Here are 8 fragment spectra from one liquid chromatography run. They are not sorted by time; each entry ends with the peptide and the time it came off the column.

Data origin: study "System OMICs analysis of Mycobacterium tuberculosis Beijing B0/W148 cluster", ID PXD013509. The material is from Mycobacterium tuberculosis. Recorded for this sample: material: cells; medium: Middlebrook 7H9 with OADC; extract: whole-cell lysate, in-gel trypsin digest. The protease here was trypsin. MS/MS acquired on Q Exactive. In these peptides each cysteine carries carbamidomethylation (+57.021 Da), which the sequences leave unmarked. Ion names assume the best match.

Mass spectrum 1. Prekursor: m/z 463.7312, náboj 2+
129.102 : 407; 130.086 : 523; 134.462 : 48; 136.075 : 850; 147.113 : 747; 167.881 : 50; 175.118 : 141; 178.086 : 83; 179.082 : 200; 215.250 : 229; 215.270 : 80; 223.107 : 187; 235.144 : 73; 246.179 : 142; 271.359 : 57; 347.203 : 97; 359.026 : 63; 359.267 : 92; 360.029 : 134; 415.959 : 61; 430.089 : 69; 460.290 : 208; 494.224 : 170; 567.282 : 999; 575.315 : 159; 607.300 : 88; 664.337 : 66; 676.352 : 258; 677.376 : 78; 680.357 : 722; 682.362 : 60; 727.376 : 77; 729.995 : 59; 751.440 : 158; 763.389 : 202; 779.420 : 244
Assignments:
175.118 y1 +R
347.203 y3 +TA
460.290 y4 +L
575.315 y5 +D
676.352 y6 +T
763.389 y7 +S
223.107 a2
136.075 imm. Y
Plausible peptides: {"YSTDLTAR": "99%"}
Elution time: 19.6 minutes

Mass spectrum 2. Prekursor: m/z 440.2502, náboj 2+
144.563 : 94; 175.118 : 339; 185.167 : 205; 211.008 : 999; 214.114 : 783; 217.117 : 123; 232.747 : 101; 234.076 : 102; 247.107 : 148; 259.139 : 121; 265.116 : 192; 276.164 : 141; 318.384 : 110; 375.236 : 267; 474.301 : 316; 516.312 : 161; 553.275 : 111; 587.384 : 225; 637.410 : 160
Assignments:
175.118 y1 +R
276.164 y2 +T
375.236 y3 +V
474.301 y4 +V
587.384 y5 +L
259.139 y2-NH3
265.116 a2
Plausible peptides: {"EYLVVTR": "99%"}
Elution time: 29.6 minutes

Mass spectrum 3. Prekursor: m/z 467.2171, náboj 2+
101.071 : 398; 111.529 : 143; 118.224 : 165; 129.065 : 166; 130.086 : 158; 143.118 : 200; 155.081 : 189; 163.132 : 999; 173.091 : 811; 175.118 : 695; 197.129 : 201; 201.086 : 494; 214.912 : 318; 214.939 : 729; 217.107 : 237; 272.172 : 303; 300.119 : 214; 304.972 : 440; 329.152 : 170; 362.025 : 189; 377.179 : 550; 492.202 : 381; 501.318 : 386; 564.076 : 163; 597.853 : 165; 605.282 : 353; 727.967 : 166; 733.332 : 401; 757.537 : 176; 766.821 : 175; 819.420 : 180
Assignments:
175.118 y1 +R
377.179 y3 +SD
492.202 y4 +D
605.282 y5 +L
201.086 b2 +AE
329.152 b3 +Q
173.091 a2
101.071 imm. Q
Plausible peptides: {"AEQLDSDR": "99%"}
Elution time: 12.0 minutes

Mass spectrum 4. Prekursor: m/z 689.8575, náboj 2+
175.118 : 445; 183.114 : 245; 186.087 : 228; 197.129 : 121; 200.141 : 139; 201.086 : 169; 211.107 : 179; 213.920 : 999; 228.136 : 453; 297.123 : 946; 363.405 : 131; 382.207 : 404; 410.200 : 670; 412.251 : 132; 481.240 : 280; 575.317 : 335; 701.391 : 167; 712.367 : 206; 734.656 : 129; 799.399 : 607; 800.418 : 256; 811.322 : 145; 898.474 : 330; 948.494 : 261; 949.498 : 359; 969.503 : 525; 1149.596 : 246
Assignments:
175.118 y1 +R
575.317 y5
712.367 y6 +H
799.399 y7 +S
898.474 y8 +V
969.503 y9 +A
297.123 b3 +[Gln->pyro-Glu]-QAN
410.200 b4 +L
481.240 b5 +A
382.207 a4
186.087 int. AN
201.086 int. AE
Plausible peptides: {"[Gln->pyro-Glu]-QANLAVSHAESIR": "99%"}
Elution time: 46.4 minutes

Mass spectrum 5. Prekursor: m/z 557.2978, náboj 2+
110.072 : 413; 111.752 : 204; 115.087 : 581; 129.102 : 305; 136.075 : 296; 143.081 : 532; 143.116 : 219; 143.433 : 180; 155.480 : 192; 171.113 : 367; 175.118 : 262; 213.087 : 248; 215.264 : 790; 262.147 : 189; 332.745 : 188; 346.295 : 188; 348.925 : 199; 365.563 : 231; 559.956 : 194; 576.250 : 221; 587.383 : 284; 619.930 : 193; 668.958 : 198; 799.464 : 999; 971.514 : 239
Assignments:
175.118 y1 +R
262.147 y2 +S
587.383 y5 +LLV
799.464 y7 +PD
971.514 y9 +GD
143.081 b2 +AA
115.087 a2
Plausible peptides: {"AAGDPDLLVSR": "99%"}
Elution time: 30.9 minutes

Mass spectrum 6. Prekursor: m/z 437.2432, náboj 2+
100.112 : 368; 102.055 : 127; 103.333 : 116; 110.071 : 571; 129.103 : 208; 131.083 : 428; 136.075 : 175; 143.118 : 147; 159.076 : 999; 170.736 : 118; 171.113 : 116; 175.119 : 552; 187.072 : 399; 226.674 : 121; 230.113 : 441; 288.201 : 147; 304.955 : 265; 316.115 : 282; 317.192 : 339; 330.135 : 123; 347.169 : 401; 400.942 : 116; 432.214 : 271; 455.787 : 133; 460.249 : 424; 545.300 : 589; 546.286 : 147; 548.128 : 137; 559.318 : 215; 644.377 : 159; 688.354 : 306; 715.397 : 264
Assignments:
175.119 y1 +R
317.192 y3 +AA
432.214 y4 +D
545.300 y5 +L
644.377 y6 +V
715.397 y7 +A
159.076 b2 +SA
230.113 b3 +A
131.083 a2
143.118 int. AV-CO
171.113 int. AV
Plausible peptides: {"SAAVLDAAR": "99%"}
Looks chimeric with: DAEVLGDR (2+, m/z 437.72): b2 187.072, b3 316.115, y4 460.249, y5 559.318, y6 688.354
Elution time: 18.0 minutes

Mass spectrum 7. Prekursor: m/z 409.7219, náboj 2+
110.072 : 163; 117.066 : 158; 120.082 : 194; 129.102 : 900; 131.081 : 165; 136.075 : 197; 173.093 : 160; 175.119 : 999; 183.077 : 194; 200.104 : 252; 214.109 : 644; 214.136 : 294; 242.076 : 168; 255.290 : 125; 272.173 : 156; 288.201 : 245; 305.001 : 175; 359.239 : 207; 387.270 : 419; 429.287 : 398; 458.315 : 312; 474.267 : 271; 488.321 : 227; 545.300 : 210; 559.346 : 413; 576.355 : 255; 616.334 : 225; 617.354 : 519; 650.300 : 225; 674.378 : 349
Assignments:
175.119 y1 +R
288.201 y2 +I
387.270 y3 +V
458.315 y4 +A
559.346 y5 +T
674.378 y6 +D
242.076 b3-H2O
117.066 a2
Plausible peptides: {"GSDTAVIR": "99%"}
Looks chimeric with: EAAADLAR (2+, m/z 408.71): y3 359.239, y4 474.267, y5 545.300, y6 616.334
Elution time: 14.5 minutes

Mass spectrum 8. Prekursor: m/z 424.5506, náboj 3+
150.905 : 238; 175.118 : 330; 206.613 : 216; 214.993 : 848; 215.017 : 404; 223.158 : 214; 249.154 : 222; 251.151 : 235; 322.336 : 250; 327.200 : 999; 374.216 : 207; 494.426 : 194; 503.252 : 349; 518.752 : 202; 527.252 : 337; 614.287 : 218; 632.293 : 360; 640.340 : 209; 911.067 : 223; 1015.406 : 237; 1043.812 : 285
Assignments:
175.118 y1 +R
374.216 y3 +AQ
503.252 y4 +E
632.293 y5 +E
251.151 b2 +HL
527.252 b4 +EF
640.340 b5 +I
614.287 y5-H2O
223.158 a2
Plausible peptides: {"HLEFIEEAQR": "99%"}
Elution time: 34.0 minutes